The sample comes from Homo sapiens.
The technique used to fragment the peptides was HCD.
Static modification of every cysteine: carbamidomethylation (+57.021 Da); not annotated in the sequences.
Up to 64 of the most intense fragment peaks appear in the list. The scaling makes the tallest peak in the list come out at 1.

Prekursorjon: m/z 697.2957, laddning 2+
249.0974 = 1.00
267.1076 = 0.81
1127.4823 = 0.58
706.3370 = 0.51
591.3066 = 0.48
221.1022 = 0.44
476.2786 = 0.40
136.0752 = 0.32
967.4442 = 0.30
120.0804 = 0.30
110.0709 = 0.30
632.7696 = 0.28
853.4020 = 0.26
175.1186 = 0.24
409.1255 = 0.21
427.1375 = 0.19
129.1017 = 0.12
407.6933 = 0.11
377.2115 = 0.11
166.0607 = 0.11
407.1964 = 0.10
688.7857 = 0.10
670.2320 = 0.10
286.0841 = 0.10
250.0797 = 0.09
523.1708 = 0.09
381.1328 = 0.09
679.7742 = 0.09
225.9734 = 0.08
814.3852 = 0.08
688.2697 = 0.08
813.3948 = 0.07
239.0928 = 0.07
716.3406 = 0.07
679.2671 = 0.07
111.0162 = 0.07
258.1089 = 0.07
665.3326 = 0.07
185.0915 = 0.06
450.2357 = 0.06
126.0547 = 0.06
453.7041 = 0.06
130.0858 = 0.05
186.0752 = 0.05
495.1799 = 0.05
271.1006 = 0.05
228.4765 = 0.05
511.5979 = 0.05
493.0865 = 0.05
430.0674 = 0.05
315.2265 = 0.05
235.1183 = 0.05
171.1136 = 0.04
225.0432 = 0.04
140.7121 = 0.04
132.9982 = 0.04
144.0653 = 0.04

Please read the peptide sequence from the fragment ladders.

With a charge of 2+, the precursor at m/z 697.2957 amounts to 1392.577 Da as a neutral molecule.

y-ion series, C-terminus onward, starting at 19.018 (water plus a proton):
y1 175.1186: +156.1008 = R
y3 377.2115: +202.0929 = a gap that fits A + M, or T + T (order open)
y4 476.2786: +99.0671 = V
y5 591.3066: +115.0280 = D
y6 706.3370: +115.0304 = maybe D
y7 853.4020: +147.0650 = F
y8 967.4442: +114.0422 = N
y9 1127.4823: +160.0381 = C(+57.02)
Delta mass, final y ion to intact peptide (MH+): 266.10 = a gap that fits E + H (order open)

b ladder from the N-terminus, baseline proton = 1.007:
b2 267.1076: +266.1003 = a gap that fits E + H (order open)
b3 427.1375: +160.0299 = C(+57.02)

Result: (266.1003 Da)CNF(115.0304 Da)DV(202.0929 Da)R, incomplete where a mass is shown.

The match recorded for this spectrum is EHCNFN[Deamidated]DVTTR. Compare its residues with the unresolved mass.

266.1003 = EH (calculated 266.102)
115.0304 = N[Deamidated] (calculated 115.027)
202.0929 = TT (calculated 202.095)
The peptide's calculated mass is 1392.573 Da.

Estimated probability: 0.99
Labelled peaks: y1 at 175.1186; y3 at 377.2115; y4 at 476.2786; y5 at 591.3066; y6 at 706.3370; y7 at 853.4020; y8 at 967.4442; y9 at 1127.4823; y10²⁺ at 632.7696; b2 at 267.1076; b3 at 427.1375; b2-H2O at 249.0974; b3-H2O at 409.1255; b4-H2O at 523.1708; b5-H2O at 670.2320; imm(H) at 110.0709; imm(F) at 120.0804